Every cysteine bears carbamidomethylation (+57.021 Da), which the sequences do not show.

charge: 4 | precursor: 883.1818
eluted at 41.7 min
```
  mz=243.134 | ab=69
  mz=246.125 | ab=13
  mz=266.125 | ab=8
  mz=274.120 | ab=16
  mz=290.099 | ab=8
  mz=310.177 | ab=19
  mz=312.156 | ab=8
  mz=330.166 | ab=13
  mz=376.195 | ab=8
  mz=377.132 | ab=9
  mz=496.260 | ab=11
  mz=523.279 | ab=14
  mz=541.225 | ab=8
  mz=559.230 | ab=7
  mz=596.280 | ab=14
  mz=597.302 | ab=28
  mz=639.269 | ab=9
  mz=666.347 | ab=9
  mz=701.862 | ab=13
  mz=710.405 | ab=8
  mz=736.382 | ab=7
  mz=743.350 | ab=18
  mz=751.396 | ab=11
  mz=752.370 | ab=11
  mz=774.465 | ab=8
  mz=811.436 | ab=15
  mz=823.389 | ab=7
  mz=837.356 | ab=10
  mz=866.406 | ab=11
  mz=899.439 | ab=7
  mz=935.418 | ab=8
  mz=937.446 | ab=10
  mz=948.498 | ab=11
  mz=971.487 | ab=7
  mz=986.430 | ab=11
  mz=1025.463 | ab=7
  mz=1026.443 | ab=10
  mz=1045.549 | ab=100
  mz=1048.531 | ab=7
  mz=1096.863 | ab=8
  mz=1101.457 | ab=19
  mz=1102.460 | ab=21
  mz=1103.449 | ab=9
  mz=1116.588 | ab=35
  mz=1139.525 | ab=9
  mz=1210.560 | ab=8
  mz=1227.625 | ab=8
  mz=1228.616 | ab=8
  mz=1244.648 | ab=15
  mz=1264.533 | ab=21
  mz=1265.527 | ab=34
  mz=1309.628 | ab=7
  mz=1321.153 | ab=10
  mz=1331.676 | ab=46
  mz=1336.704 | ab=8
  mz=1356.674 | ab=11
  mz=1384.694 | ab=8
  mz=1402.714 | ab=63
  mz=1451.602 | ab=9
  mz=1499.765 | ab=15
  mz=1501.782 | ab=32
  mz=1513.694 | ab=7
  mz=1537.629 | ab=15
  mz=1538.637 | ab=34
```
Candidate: IESSSDSLAN(deam)GHTLDLNCLVASQAPHTITWYK - toss-up; IESSSDSLANGHTLDLN(deam)CLVASQAPHTITWYK - long shot
Peak labels for the first candidate: 243.134 = b2, 274.120 = CL internal, 290.099 = SSD internal, 310.177 = y2, 312.156 = b3-H2O, 330.166 = b3, 377.132 = SSSD internal, 496.260 = y3, 523.279 = y8 2+, 597.302 = y4, 666.347 = y11 2+, 701.862 = y12 2+, 736.382 = PHTITW internal, 751.396 = y13 2+, 811.436 = y6, 948.498 = y7, 1045.549 = y8, 1116.588 = y9, 1227.625 = y10-NH3, 1244.648 = y10, 1331.676 = y11, 1384.694 = y12-H2O, 1402.714 = y12, 1501.782 = y13

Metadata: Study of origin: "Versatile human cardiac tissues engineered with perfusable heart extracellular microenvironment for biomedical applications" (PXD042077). Sample species: Sus scrofa domesticus. Sample details: material: decellularized heart extracellular matrix hydrogel. Enzyme used for proteolysis: trypsin. MS instrument: Q Exactive HF | fragmentation: HCD.